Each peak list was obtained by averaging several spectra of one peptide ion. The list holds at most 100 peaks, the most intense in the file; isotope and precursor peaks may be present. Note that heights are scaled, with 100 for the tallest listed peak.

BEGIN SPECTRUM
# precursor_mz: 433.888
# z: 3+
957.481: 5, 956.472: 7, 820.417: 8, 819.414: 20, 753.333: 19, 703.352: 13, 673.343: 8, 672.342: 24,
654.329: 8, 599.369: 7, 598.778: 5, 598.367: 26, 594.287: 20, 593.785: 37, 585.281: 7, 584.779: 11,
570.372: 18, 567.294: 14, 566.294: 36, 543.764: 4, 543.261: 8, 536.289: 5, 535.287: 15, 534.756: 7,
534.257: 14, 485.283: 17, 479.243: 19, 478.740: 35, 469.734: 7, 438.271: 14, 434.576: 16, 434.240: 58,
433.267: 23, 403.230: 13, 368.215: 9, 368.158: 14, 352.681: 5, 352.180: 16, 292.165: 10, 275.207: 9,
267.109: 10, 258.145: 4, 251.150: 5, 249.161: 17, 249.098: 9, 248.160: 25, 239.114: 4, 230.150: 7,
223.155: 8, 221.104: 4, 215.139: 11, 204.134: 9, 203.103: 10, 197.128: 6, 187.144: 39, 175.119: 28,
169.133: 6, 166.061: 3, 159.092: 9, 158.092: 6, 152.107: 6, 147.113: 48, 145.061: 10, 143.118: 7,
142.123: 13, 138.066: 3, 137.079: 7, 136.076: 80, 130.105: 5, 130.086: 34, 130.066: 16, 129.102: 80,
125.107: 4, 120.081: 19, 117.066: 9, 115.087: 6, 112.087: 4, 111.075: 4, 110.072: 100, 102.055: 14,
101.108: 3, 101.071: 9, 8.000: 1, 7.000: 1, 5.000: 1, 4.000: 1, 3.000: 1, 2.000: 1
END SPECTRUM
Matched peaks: y1+ +K at 147.113, y2+ +T at 248.160, y4+ +TW at 535.287, y5+ +H at 672.342, y6+ +F at 819.414, y7+ +H at 956.472, y7++ at 478.740, y8++ +E at 543.261, y9++ +T at 593.785, b2+ +LT at 215.139, y1-H2O+ at 129.102, y1-NH3+ at 130.086, y2-H2O+ at 230.150, y5-H2O+ at 654.329, y7-H2O++ at 469.734, y8-H2O++ at 534.257, y9-H2O++ at 584.779, b2-H2O+ at 197.128, a2+ at 187.144, HT-H2O internal at 221.104, HT internal at 239.114, EH-H2O internal at 249.098, EH internal at 267.109, TEH internal at 368.158, Imm-K at 101.108, Imm-E at 102.055, Imm-H at 110.072, Imm-F at 120.081, Imm-W at 159.092, Imm-H isotope at 111.075, y1-H2O+ isotope at 130.105, y7++ isotope at 479.243, y8-H2O++ isotope at 534.756, y4+ isotope at 536.289, y8++ isotope at 543.764, y9-H2O++ isotope at 585.281, y9++ isotope at 594.287, y5+ isotope at 673.343, y6+ isotope at 820.417, y7+ isotope at 957.481
Best candidate: LTEHFHTWTK - firm, 99%
PTMs: none; Molecular formula: C61H86N16O16; Calculated monoisotopic mass: 1298.6408 Da; Bonds covered: 8 of 9; Source protein: Formate dehydrogenase, nitrate-inducible, major subunit (fdnG, P24183)

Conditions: The sample comes from Escherichia coli. Fragmented using HCD.